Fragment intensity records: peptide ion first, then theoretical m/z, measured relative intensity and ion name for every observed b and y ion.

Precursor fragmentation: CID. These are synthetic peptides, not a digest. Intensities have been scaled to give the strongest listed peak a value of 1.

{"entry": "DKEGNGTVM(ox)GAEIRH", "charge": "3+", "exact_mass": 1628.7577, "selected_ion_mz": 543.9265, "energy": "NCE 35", "data": [[156.077, 0.070, "y1"], [213.135, 0.035, "y3++"], [244.129, 0.140, "b2"], [277.656, 0.035, "y4++"], [312.178, 0.175, "y2"], [313.174, 0.088, "y5++"], [341.685, 0.140, "y6++"], [373.172, 0.193, "b3"], [415.203, 0.825, "y7++"], [425.262, 0.368, "y3"], [430.193, 0.035, "b4"], [464.737, 0.263, "y8++"], [474.708, 0.088, "b9++"], [503.219, 0.053, "b10++"], [515.261, 0.035, "y9++"], [554.305, 0.544, "y4"], [601.258, 0.140, "b6"], [603.259, 0.053, "b12++"], [625.342, 0.193, "y5"], [629.304, 0.474, "y12++"], [682.363, 0.930, "y6"], [693.825, 0.842, "y13++"], [702.305, 0.158, "b7"], [737.851, 1.000, "b14++"], [801.374, 0.281, "b8"], [829.398, 0.386, "y7"], [928.467, 0.035, "y8"], [948.409, 0.035, "b9"], [1005.431, 0.018, "b10"], [1076.468, 0.018, "b11"], [1205.510, 0.018, "b12"]]}

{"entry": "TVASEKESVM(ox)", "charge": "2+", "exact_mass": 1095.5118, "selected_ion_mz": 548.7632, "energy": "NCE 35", "data": [[166.053, 0.100, "y1"], [201.123, 0.270, "b2"], [265.122, 0.040, "y2"], [272.160, 0.080, "b3"], [352.154, 0.020, "y3"], [359.193, 0.030, "b4"], [448.705, 0.140, "y8++"], [466.240, 0.020, "b9++"], [481.196, 0.030, "y4"], [488.235, 0.040, "b5"], [498.239, 0.020, "y9++"], [609.291, 0.110, "y5"], [616.330, 0.020, "b6"], [738.334, 0.090, "y6"], [745.373, 0.030, "b7"], [825.366, 0.240, "y7"], [832.405, 0.060, "b8"], [896.403, 1.000, "y8"], [931.473, 0.290, "b9"]]}

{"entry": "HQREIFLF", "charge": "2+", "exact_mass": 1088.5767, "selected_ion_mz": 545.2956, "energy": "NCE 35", "data": [[166.086, 0.030, "y1"], [266.125, 0.020, "b2"], [279.170, 0.050, "y2"], [332.680, 0.040, "b5++"], [406.214, 0.430, "b6++"], [422.226, 0.010, "b3"], [426.239, 0.020, "y3"], [462.756, 1.000, "b7++"], [664.353, 0.100, "b5"], [811.421, 0.140, "b6"], [824.466, 0.060, "y6"], [924.505, 0.090, "b7"], [952.525, 0.070, "y7"]]}

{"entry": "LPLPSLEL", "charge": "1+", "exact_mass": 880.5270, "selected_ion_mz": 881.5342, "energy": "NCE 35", "data": [[324.228, 0.020, "b3"], [374.229, 0.020, "y3"], [421.281, 0.020, "b4"], [461.261, 0.020, "y4"], [508.313, 0.080, "b5"], [558.313, 1.000, "y5"], [621.397, 0.180, "b6"], [671.397, 0.150, "y6"], [750.440, 0.370, "b7"], [768.450, 0.140, "y7"]]}

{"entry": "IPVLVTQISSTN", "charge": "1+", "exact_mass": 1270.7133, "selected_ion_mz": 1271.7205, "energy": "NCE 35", "data": [[408.173, 0.010, "y4"], [521.257, 0.030, "y5"], [522.365, 0.080, "b5"], [623.413, 0.090, "b6"], [649.315, 0.040, "y6"], [750.363, 0.110, "y7"], [751.471, 0.780, "b7"], [849.431, 0.030, "y8"], [864.555, 1.000, "b8"], [951.587, 0.290, "b9"], [962.515, 0.080, "y9"], [1038.619, 0.100, "b10"], [1139.667, 0.210, "b11"], [1158.636, 0.050, "y11"]]}